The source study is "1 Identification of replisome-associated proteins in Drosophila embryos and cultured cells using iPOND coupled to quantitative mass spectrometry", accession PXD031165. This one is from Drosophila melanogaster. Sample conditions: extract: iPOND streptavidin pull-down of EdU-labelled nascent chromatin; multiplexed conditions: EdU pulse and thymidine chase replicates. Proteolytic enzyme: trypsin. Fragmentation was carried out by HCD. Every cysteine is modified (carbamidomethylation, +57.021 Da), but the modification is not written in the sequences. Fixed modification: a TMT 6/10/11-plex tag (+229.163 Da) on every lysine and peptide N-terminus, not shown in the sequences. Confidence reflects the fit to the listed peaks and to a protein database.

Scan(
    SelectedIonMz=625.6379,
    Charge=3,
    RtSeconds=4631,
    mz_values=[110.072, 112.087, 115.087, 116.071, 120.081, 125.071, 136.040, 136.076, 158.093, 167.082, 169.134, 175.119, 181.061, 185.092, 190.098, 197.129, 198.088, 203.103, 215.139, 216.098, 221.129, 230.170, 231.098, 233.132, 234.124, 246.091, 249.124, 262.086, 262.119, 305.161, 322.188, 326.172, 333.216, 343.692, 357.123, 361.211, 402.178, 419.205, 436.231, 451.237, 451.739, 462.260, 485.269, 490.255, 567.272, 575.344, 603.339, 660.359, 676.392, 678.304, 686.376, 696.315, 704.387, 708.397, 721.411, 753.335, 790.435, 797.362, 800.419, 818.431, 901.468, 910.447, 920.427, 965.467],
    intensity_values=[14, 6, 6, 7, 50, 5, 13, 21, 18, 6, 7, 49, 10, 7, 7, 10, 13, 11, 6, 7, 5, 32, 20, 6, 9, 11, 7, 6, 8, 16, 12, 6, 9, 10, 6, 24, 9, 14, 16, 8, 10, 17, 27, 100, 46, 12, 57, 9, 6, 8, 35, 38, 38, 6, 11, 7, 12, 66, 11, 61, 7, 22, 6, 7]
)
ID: MELTNM[Oxidation]LTEMNFR
Estimated confidence: confident, 99%
PTMs: oxidation on M6 | Molecular formula: C76[13C]4H132N19[15N]O25S3 | Calculated monoisotopic mass: 1873.8939 Da | Error: -1.1 ppm | Explained intensity: 79% | Bonds covered: 12 of 12 | Residues whose order the peaks leave open: none
Assignments:
| m/z | ion |
|---|---|
| 175.119 | y1 |
| 322.188 | y2 |
| 436.231 | y3 |
| 567.272 | y4 |
| 696.315 | y5 |
| 797.362 | y6 |
| 910.447 | y7 |
| 361.211 | b1 |
| 490.255 | b2 |
| 603.339 | b3 |
| 704.387 | b4 |
| 818.431 | b5 |
| 965.467 | b6 |
| 158.093 | y1-NH3 |
| 305.161 | y2-NH3 |
| 419.205 | y3-NH3 |
| 678.304 | y5-H2O |
| 686.376 | b4-H2O |
| 800.419 | b5-H2O |
| 901.468 | b6-CH4SO |
| 333.216 | a1 |
| 462.260 | a2 |
| 575.344 | a3 |
| 676.392 | a4 |
| 790.435 | a5 |
| 197.129 | int. LT-H2O |
| 198.088 | int. TN-H2O |
| 203.103 | int. TE-CO |
| 215.139 | int. LT |
| 216.098 | int. TN |
| 231.098 | int. TE |
| 234.124 | int. NF-CO |
| 246.091 | int. MN |
| 262.086 | int. NM[Oxidation] |
| 262.119 | int. NF |
| 112.087 | immonium R-NH3 |
| 120.081 | immonium F |
| 230.170 | intact tag |